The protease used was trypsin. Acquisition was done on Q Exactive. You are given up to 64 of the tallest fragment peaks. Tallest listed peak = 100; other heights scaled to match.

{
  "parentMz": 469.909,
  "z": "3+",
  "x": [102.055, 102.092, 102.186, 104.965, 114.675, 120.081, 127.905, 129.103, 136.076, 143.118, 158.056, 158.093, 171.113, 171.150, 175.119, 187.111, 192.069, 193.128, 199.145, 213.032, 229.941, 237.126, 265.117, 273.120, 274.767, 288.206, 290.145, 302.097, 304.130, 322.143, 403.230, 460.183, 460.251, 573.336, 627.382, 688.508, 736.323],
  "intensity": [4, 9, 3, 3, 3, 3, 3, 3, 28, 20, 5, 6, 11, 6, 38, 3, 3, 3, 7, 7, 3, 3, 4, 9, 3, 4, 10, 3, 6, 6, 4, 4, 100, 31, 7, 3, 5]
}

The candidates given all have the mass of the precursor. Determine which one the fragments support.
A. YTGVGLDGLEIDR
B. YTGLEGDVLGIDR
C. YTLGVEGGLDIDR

B; YTGLEGDVLGIDR. The b and y ion matches total 5 for A, 7 for B and 4 for C.

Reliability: 99%
Peak assignments: 175.119 [y(1)], 290.145 [y(2)], 403.230 [y(3)], 460.251 [y(4)], 573.336 [y(5)], 265.117 [b(2)], 322.143 [b(3)], 158.093 [y(1)-NH3], 273.120 [y(2)-NH3], 304.130 [b(3)-H2O], 237.126 [a(2)], 143.118 [int GL-CO], 171.113 [int GL], 302.097 [int EGD], 102.055 [imm(E)], 136.076 [imm(Y)]